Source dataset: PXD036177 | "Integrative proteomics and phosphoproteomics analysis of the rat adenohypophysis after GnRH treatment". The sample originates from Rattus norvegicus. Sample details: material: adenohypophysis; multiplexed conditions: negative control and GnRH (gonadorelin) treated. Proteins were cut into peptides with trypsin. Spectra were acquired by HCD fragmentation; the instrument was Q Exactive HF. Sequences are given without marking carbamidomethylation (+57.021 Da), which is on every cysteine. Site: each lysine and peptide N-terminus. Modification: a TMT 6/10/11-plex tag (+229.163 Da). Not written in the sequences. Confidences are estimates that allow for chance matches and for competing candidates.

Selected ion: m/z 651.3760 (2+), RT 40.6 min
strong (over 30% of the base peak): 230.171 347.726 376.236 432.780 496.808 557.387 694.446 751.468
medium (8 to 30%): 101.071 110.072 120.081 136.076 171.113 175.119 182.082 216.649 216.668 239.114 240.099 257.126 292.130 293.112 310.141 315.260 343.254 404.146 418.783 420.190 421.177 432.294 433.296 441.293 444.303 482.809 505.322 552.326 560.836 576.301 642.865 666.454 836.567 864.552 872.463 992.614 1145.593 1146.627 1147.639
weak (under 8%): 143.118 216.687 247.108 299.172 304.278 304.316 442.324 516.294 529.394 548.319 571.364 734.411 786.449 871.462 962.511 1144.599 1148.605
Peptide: LTLHGLQQY [confident]
Chemical formula: C57[13C]4H97N14[15N]O16; Theoretical neutral mass: 1300.7342 Da; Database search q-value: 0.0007; Precursor neutral mass: 1300.737 Da
Fragment ions: immonium Q at 101.071; immonium H at 110.072; immonium Y at 136.076; int GL-CO at 143.118; int GL at 171.113; y1 at 182.082; tag ion at 230.171; int QQ at 257.126; y2-H2O at 292.130; y2-NH3 at 293.112; int GLQ at 299.172; y2 at 310.141; a1 at 315.260; b1 at 343.254; b4^2 at 347.726; b5^2 at 376.236; y3-H2O at 420.190; y3-NH3 at 421.177; b6^2 at 432.780; b2 at 444.303; b7^2 at 496.808; a3 at 529.394; b8-NH3^2 at 552.326; b3 at 557.387; b8^2 at 560.836; prec-NH3^2 at 642.865; a4 at 666.454; b4 at 694.446; b5 at 751.468; b6 at 864.552; b7 at 992.614